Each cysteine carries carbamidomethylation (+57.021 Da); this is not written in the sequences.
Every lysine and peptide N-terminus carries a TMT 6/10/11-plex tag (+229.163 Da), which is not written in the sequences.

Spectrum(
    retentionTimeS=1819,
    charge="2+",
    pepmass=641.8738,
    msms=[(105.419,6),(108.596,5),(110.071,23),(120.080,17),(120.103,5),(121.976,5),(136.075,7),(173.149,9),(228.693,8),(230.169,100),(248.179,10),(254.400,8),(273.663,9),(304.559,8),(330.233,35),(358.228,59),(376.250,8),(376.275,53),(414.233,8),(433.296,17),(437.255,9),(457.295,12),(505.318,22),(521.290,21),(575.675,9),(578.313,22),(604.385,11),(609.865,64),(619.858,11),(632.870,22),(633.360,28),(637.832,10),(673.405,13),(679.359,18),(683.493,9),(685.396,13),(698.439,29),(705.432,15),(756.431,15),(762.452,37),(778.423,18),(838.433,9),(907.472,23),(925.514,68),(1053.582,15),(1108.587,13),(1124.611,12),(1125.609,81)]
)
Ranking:
#1 QYGTVEK: firm, 99%
Chemical formula: C52[13C]8H97N11[15N]2O17
Precursor error: -0.3 ppm
Share of listed intensity explained: 54%
Taxon: Felis catus
Order taken from the database: none
Fragment matches: Y immonium = 136.08 | whole tag = 230.17 | a(1) = 330.23 | b(1) = 358.23 | y(1) = 376.28 | y(2) = 505.32 | b(2) = 521.29 | b(3) = 578.31 | y(3) = 604.39 | precursor-18(2+) = 632.87 | precursor-17(2+) = 633.36 | b(4) = 679.36 | y(4) = 705.43 | y(5) = 762.45 | b(5) = 778.42 | b(6) = 907.47 | y(6) = 925.51

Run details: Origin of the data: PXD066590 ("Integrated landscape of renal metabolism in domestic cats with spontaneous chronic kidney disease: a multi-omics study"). Taxon: Felis catus. Sample conditions: material: kidney cortex. Protease: trypsin. The experiment used Orbitrap Fusion Lumos as its mass spectrometer.